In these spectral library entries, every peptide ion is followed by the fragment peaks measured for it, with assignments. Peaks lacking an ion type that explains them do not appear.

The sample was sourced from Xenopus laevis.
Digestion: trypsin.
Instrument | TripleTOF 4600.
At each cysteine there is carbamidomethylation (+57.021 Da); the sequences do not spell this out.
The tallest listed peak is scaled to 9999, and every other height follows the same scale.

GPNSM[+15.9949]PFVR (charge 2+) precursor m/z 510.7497
269.129  561 "b3" | 356.158  561 "b4" | 482.242  1869 "y8++" | 518.304  9999 "y4" | 665.337  1121 "y5" | 688.382  4392 "y6-CH4SO" | 752.382  4206 "y6" | 802.428  2430 "y7-CH4SO" | 849.412  1047 "y7-NH3" | 866.427  4863 "y7" |
1020.498  9813 "precursor"
Reliability: 99%

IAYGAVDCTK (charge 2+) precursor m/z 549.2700
292.129  1017 "int. AYG" | 348.193  381 "b3" | 408.198  1398 "y3" | 506.204  233 "y4-NH3" | 523.220  2584 "y4" | 622.287  2669 "y5" | 693.329  1972 "y6" | 750.353  7415 "y7" | 895.409  339 "y8-H2O" | 913.414  9999 "y8" |
984.453  3136 "y9"
Reliability: 99%

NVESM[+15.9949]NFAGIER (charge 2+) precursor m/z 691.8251
214.117  3723 "b2" | 304.164  3803 "y2" | 326.136  1267 "b3-NH3" | 343.170  1127 "b3" | 474.274  6762 "y4" | 545.310  9999 "y5" | 789.399  986 "y7-NH3" | 806.424  8681 "y7" | 953.459  1837 "y8" | 976.496  9447 "y9-CH4SO" |
1151.539  563 "y10-H2O" | 1152.518  1267 "y10-NH3" | 1169.533  9828 "y10"
Reliability: 99%